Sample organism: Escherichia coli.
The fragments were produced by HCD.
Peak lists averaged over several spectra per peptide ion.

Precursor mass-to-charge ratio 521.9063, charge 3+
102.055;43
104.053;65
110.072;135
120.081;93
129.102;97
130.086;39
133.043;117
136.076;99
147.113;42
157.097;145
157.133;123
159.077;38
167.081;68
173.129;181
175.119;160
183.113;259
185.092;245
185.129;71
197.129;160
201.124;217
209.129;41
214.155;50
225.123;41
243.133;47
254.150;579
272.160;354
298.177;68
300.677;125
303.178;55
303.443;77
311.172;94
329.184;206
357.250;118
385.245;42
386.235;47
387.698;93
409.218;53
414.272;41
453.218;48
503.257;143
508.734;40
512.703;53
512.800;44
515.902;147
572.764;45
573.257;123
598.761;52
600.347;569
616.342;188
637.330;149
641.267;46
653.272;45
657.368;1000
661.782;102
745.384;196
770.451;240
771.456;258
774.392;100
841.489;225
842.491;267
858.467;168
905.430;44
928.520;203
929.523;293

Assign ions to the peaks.
102.055 (imm. E); 104.053 (imm. M); 110.072 (imm. H); 133.043 (imm. C(cam)); 136.076 (imm. Y); 175.119 (y(1)); 214.155 (a(2)); 225.123 (b(2)-NH3); 387.698 (y(6)++); 409.218 (y(3)); 453.218 (y(7)++); 508.734 (y(8)-H2O++); 512.703 (b(8)-H2O++); 515.902 (parent-H2O+++); 572.764 (y(9)-H2O++); 573.257 (y(9)-NH3++); 637.330 (y(5)); 641.267 (b(5)-H2O); 653.272 (y(10)-NH3++); 661.782 (y(10)++); 774.392 (y(6)); 905.430 (y(7))

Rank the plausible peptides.
QLC[Carbamidomethyl]QEMHDLYAR
ID confidence: 0.99

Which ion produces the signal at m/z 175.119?
m/z 175.119 is y(1): the last residue (R), charge 1+.

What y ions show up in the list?
y1, y3, y5, y6, y7 and y10.